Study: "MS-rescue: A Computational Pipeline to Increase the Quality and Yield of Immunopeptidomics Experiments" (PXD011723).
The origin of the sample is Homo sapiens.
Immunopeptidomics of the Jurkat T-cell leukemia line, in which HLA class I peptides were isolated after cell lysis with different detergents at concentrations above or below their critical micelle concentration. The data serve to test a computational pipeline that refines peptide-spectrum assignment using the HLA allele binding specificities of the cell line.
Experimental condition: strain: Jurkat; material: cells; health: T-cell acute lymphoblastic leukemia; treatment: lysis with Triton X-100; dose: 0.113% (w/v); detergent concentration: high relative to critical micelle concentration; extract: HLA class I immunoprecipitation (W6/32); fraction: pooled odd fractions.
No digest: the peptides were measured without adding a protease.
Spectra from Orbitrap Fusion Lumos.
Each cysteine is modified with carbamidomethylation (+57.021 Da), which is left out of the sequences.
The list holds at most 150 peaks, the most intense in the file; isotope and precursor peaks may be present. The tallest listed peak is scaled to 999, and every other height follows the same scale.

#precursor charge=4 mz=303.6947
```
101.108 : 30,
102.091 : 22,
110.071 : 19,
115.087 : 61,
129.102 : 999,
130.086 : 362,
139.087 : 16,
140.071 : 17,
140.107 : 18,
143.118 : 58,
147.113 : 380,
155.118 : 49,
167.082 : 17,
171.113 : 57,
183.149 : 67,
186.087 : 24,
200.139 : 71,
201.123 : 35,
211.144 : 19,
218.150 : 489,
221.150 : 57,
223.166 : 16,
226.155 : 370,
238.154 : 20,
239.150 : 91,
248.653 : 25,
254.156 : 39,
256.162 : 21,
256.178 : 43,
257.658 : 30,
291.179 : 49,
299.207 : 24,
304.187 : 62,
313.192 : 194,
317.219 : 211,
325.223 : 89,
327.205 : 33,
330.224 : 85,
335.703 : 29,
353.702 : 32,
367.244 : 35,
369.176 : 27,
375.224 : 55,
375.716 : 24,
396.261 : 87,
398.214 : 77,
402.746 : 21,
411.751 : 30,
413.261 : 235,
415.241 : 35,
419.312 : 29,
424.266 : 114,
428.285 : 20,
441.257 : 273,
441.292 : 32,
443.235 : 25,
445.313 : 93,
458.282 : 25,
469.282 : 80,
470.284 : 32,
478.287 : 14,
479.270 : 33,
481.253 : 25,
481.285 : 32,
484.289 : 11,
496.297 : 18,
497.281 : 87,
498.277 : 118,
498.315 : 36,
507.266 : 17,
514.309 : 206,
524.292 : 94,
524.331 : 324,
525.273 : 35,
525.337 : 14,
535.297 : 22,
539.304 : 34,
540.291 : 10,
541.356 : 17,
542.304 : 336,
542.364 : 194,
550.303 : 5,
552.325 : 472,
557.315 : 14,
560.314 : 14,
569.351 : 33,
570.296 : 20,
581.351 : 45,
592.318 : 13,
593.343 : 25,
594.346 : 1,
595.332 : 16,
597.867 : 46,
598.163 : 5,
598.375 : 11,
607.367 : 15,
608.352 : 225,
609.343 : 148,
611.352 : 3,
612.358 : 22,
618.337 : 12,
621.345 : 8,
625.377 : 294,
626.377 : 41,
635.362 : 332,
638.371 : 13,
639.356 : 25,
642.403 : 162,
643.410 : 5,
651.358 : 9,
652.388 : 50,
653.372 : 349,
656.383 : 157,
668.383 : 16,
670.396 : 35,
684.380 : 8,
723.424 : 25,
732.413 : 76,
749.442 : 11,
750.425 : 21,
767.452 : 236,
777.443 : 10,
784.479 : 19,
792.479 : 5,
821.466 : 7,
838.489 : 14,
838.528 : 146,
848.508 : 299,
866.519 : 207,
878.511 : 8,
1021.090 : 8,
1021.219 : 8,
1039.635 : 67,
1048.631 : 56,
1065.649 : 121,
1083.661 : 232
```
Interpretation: KVRGQTPKVAK [99%]
Mods: none
Calculated mass: 1210.7510 Da
Mass error: -1.1 ppm
Protein: Ubiquitin-like FUBI-ribosomal protein eS30 fusion protein (FAU, P62861)
Protein positions: 85-95
Taxon: Homo sapiens
Peaks accounted for: 101.11 = a_1; 129.10 = y_1-H2O; 130.09 = y_1-NH3; 147.11 = y_1; 200.14 = y_2-H2O; 201.12 = y_2-NH3; 211.14 = b_2-NH3; 218.15 = y_2; 221.15 = b_4^2+; 299.21 = y_3-H2O; 317.22 = y_3; 325.22 = int(PKV); 327.21 = int(TPK); 335.70 = b_6^2+; 367.24 = b_3-NH3; 375.22 = b_7-H2O^2+; 375.72 = b_7-NH3^2+; 396.26 = int(PKVA); 424.27 = b_4-NH3; 428.29 = y_4-NH3; 441.26 = int(VRGQ); 441.29 = b_4; 443.24 = int(RGQT); 445.31 = y_4; 484.29 = y_9-NH3^2+; 541.36 = a_5; 542.36 = y_5; 552.33 = b_5-NH3; 569.35 = b_5; 642.40 = a_6; 643.41 = a_6 M+1; 652.39 = b_6-H2O; 653.37 = b_6-NH3; 670.40 = b_6; 749.44 = b_7-H2O; 750.43 = b_7-NH3; 767.45 = b_7; 878.51 = b_8-NH3; 1048.63 = b_10-NH3; 1065.65 = b_10; 1083.66 = y_10